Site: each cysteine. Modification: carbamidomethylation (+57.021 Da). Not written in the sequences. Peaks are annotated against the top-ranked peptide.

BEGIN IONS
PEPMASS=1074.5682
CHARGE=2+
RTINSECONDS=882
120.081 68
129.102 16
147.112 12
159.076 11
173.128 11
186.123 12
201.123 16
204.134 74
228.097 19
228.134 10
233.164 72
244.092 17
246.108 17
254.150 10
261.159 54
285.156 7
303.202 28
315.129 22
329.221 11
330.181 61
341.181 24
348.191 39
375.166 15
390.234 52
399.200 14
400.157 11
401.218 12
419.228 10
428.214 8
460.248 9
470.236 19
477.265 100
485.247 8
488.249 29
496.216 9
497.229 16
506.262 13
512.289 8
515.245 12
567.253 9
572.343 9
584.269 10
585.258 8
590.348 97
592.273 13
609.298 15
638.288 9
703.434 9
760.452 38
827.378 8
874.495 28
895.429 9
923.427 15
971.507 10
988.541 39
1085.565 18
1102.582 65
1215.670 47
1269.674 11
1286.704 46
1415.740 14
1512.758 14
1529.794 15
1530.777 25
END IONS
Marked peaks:
| m/z | ion |
|---|---|
| 147.112 | y1 +K |
| 204.134 | y2 +G |
| 303.202 | y3 +V |
| 390.234 | y4 +S |
| 477.265 | y5 +S |
| 590.348 | y6 +L |
| 703.434 | y7 +I |
| 760.452 | y8 +G |
| 874.495 | y9 +N |
| 988.541 | y10 +N |
| 1102.582 | y11 +N |
| 1215.670 | y12 +L |
| 1286.704 | y13 +A |
| 1415.740 | y14 +E |
| 1529.794 | y15 +N |
| 261.159 | b2 +FL |
| 348.191 | b3 +S |
| 419.228 | b4 +A |
| 506.262 | b5 +S |
| 129.102 | y1-H2O |
| 186.123 | y2-H2O |
| 572.343 | y6-H2O |
| 971.507 | y10-NH3 |
| 1085.565 | y11-NH3 |
| 1269.674 | y13-NH3 |
| 1512.758 | y15-NH3 |
| 330.181 | b3-H2O |
| 401.218 | b4-H2O |
| 488.249 | b5-H2O |
| 233.164 | a2 |
| 159.076 | int. SA |
| 173.128 | int. LS-CO |
| 201.123 | int. LS |
| 228.097 | int. SAS-H2O |
| 228.134 | int. IN |
| 244.092 | int. NE |
| 246.108 | int. SAS |
| 285.156 | int. NGI |
| 315.129 | int. NEA |
| 399.200 | int. NNGI |
| 400.157 | int. NNNG |
| 428.214 | int. INEA |
| 120.081 | immonium F |
Sequence: FLSASINEALNNNGILSSVGK
Chance of being right: 0.99
Theoretical neutral mass: 2147.1222 Da; Error: -0.2 ppm; Matched intensity: 83%; Bond coverage: 19 of 20; Precursor neutral mass: 2147.122 Da

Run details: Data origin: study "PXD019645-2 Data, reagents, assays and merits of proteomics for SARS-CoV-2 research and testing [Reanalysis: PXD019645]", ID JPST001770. Proteins were cut into peptides with trypsin. Recorded on Orbitrap Fusion Lumos.